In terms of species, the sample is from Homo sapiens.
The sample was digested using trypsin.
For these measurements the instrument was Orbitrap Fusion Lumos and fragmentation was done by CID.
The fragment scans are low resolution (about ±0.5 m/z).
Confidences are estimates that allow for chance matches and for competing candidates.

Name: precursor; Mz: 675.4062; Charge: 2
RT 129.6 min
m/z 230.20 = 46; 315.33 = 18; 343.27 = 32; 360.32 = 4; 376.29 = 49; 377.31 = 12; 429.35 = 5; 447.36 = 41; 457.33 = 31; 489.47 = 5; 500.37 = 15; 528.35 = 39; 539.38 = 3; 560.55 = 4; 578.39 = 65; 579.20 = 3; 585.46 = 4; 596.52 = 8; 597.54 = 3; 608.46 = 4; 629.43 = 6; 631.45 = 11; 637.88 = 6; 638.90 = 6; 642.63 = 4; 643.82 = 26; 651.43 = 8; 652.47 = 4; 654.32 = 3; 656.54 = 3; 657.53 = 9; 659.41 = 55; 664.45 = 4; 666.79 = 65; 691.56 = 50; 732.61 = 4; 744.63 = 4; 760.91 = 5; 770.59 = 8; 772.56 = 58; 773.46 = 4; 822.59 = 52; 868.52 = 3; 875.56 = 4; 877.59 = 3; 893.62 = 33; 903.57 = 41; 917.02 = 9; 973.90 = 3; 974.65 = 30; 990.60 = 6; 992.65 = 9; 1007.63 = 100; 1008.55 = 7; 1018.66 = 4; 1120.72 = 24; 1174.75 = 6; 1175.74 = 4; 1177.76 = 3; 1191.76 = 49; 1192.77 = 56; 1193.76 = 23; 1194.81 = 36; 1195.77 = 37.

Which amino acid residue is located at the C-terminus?
Lysine, symbol K.

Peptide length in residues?
Number of residues: 8.

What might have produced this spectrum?
(+229.16)-INAMLMAK(+229.16) (confidence 0.99)

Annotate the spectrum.
* 376.29 = y1
* 447.36 = y2
* 578.39 = y3
* 691.56 = y4
* 822.59 = y5
* 893.62 = y6
* 1007.63 = y7
* 343.27 = b1
* 457.33 = b2
* 528.35 = b3
* 659.41 = b4
* 772.56 = b5
* 903.57 = b6
* 974.65 = b7
* 990.60 = y7-17
* 315.33 = a1
* 500.37 = a3
* 631.45 = a4
* 666.79 = precursor-18(2+)
* 377.31 = y1 13C
* 579.20 = y3 13C
* 773.46 = b5 13C
* 1008.55 = y7 13C

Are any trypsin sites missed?
None were missed.

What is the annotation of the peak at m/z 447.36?
m/z: 447.36 | Ion: y2 | Description: the last 2 residues (AK), charge 1+